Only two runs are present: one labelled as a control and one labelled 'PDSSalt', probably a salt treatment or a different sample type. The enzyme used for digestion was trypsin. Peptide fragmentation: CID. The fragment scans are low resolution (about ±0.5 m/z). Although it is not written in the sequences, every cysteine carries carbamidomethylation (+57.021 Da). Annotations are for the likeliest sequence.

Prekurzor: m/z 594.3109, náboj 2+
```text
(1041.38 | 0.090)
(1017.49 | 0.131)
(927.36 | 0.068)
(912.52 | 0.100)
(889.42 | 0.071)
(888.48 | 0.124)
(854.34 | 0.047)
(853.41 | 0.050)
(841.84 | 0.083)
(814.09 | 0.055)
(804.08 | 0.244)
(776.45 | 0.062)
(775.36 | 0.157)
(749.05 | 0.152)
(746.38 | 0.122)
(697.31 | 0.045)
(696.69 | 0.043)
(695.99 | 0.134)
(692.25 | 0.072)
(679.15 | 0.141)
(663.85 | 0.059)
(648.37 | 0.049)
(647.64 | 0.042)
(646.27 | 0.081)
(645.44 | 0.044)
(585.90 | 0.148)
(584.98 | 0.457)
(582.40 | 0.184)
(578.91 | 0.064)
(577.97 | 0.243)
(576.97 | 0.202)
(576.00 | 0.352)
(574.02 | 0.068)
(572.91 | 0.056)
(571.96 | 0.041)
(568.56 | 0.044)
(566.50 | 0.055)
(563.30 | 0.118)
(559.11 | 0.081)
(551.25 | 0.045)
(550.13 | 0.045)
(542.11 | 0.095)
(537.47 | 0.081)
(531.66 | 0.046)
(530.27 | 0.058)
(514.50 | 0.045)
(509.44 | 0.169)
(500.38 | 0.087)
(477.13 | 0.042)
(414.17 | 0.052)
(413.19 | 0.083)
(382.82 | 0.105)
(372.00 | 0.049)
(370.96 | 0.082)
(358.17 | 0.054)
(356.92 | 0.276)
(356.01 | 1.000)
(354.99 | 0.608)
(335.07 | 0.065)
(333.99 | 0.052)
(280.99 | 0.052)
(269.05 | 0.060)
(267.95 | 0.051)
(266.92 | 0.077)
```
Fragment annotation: 413.19 (b4) | 500.38 (y8-H2O++ or y4-NH3) | 509.44 (y8++) | 584.98 (prec-H2O++) | 646.27 (y5) | 775.36 (y6) | 776.45 (y6 isotope) | 888.48 (y7) | 889.42 (y7 isotope) | 912.52 (b8) | 1017.49 (y8) | 1041.38 (b9)
Ranked matches:
- AVELEEQIEK - 99%
PTMs: none
Share of listed intensity explained: 21%
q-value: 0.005
Neutral mass: 1186.607 Da
Order taken from the database: A1-V2, E6-I8